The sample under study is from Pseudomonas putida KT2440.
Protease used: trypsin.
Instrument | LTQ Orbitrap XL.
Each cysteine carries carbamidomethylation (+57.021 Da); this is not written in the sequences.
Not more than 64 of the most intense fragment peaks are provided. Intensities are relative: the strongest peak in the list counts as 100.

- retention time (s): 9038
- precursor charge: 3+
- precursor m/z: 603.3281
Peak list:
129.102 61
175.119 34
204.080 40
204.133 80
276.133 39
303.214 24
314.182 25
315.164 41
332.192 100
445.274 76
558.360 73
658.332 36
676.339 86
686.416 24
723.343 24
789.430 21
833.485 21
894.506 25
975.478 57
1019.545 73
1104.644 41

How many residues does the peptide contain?
16 amino acid residues.

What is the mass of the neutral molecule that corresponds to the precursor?
1806.962 Da, i.e. (m/z − 1.00728) × 3.

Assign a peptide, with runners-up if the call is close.
* KQFGQSIGEFQLIQGK - 99%

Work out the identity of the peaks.
y1-H2O 129.10; y2 204.13; int QF 276.13; y3-H2O 314.18; y3-NH3 315.16; y3 332.19; y4 445.27; y5 558.36; b6-H2O 658.33; b6 676.34; y6 686.42; b7 789.43; y7 833.49; b9 975.48; y9 1019.55

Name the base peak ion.
m/z 332.192: y3, the last 3 residues (QGK), charge 1+.